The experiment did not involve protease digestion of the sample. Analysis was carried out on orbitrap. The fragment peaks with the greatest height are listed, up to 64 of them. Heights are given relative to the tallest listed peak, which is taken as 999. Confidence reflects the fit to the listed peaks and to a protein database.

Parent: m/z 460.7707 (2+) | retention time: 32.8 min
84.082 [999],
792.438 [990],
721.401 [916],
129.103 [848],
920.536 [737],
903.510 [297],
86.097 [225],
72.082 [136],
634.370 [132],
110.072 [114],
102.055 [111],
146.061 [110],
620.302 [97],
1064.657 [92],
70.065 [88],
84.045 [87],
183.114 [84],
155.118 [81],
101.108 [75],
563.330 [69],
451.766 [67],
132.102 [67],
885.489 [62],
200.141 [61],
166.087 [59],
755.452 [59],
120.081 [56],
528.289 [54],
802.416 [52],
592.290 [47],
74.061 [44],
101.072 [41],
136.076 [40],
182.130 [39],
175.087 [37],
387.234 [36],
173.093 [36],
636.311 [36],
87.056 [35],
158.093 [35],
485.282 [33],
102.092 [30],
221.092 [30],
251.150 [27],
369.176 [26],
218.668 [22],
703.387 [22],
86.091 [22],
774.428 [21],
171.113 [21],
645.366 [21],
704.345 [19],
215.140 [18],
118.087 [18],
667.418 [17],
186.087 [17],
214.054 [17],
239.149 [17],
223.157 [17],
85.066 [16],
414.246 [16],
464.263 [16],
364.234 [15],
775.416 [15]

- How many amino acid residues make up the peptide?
  Residue count: 9.

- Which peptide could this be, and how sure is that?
  KASAVRAAF (confident)

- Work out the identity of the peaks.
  [(72.082, "imm. V"), (84.082, "imm. K-NH3"), (101.108, "a1"), (120.081, "imm. F"), (166.087, "y1"), (182.130, "b2-H2O"), (183.114, "b2-NH3"), (200.141, "b2"), (414.246, "internal-SAVR"), (451.766, "prec-H2O++"), (464.263, "y4"), (563.330, "y5"), (634.370, "y6"), (703.387, "y7-H2O"), (721.401, "y7"), (755.452, "b8"), (774.428, "y8-H2O"), (775.416, "y8-NH3"), (792.438, "y8"), (920.536, "prec")]